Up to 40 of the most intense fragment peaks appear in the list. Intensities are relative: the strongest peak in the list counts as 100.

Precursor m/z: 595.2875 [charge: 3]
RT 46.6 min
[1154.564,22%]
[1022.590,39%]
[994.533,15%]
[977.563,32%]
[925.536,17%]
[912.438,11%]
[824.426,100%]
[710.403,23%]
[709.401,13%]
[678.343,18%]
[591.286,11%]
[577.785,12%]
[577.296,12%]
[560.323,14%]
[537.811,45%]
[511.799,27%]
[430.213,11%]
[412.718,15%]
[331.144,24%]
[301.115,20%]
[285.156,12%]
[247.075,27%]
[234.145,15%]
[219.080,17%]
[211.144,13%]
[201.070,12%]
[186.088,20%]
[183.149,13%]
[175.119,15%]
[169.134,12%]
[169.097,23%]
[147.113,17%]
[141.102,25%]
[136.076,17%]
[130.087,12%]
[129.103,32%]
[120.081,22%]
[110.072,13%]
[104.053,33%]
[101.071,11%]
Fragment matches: 147.113: y(1)+ +K, 234.145: y(2)+ +S, 824.426: y(7)+, 412.718: y(7)++, 994.533: y(9)+ +AV, 1154.564: y(10)+ +C(+57.02), 577.785: y(10)++, 247.075: b(2)+ +MN(+0.98), 129.103: y(1)-H2O+, 130.087: y(1)-NH3+, 219.080: a(2)+, 285.156: int GQV, 301.115: int N(+0.98)GQ, 331.144: int VC(+57.02)A, 430.213: int VVC(+57.02)A, 591.286: int PHNLE, 101.071: imm(Q), 104.053: imm(M), 110.072: imm(H)
Proposed peptides:
* MN(+0.98)GQVVC(+57.02)AVPHNLESK 90%
PTMs: deamidation on N2 and carbamidomethylation on C7 | Formula: C74H122N22O25S2 | Monoisotopic mass: 1782.8393 Da | Error: +0.8 ppm | Intensity explained: 50% | Protein: Cold shock domain-containing protein E1 (CSDE1, O75534) | Location: 100-115

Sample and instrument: The sample under study is from Homo sapiens. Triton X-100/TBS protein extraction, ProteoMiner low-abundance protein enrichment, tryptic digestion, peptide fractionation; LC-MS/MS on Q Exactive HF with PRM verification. Sample conditions: material: bladder tissue; method: LC-MS/MS, Q Exactive HF. Cleavage enzyme: trypsin. Fragmentation mode: HCD.